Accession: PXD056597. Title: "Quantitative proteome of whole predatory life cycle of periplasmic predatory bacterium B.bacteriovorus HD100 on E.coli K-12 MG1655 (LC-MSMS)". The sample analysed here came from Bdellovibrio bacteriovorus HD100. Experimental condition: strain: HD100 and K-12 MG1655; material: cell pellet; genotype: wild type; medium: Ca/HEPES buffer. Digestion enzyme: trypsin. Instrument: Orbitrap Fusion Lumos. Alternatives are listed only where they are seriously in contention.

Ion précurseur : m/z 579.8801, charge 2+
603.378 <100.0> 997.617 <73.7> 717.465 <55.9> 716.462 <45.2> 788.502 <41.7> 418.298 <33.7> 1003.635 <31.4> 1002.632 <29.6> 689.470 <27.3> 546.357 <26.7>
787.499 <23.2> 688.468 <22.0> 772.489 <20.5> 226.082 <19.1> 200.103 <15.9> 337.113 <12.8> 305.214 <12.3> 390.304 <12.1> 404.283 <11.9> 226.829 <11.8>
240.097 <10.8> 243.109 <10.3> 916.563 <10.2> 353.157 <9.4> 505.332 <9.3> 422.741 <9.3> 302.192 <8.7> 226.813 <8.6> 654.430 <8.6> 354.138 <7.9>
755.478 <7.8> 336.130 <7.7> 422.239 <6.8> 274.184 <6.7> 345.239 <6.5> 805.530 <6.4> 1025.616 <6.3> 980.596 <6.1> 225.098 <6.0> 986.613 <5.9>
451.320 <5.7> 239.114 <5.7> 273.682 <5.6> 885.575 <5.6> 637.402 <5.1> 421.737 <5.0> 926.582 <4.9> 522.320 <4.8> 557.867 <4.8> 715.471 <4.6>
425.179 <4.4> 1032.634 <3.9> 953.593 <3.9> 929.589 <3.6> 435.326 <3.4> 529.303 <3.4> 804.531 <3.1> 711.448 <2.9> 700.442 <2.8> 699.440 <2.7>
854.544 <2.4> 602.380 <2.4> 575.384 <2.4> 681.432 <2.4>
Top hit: [TMTpro]-VTPIGIVR (90%)
Intensity explained: 11%; Cleavages seen: 6 of 7; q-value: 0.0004; Neutral mass: 1157.746 Da; Order not shown by the fragments: V7-R8
Labelled peaks: 274.184 y2, 305.214 intact tag, 404.283 b1, 505.332 b2, 602.380 b3, 637.402 y6-NH3, 654.430 y6, 715.471 b4, 755.478 y7, 772.489 b5, 885.575 b6